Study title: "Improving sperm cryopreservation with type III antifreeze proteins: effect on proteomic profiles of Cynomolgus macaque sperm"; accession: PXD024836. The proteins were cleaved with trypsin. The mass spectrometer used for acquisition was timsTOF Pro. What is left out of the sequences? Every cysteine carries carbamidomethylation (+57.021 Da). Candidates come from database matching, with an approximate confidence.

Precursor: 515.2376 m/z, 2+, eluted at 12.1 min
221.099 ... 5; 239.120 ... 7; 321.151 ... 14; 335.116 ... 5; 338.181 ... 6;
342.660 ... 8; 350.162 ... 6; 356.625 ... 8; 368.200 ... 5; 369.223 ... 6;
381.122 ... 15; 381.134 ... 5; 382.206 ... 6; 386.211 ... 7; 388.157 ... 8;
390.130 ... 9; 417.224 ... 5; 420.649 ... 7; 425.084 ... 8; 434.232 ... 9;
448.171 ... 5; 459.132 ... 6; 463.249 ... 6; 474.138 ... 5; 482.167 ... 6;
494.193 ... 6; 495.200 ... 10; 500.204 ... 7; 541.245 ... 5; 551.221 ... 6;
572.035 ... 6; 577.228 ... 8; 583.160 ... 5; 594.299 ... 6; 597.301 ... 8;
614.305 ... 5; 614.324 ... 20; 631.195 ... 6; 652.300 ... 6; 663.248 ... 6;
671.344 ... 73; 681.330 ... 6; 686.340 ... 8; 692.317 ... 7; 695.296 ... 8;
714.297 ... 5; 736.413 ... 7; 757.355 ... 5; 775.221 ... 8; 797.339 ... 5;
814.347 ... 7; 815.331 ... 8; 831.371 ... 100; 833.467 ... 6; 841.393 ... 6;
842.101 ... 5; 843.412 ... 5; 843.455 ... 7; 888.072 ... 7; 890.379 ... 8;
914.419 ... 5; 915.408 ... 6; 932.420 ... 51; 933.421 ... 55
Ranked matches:
- PTCGYLYR: 99%
PTMs: only the fixed ones; Formula: C46H68N12O13S; Mass error: -13.9 ppm; Cleavages seen: 5 of 7; Precursor neutral mass: 1028.461 Da
Marked peaks: 321.151 is y2-NH3, 338.181 is y2, 381.122 is internal-CGY, 434.232 is y3-NH3, 482.167 is internal-TCGY, 597.301 is y4-NH3, 614.324 is y4, 671.344 is y5, 814.347 is y6-NH3, 831.371 is y6, 914.419 is y7-H2O, 915.408 is y7-NH3, 932.420 is y7, 933.421 is y7 13C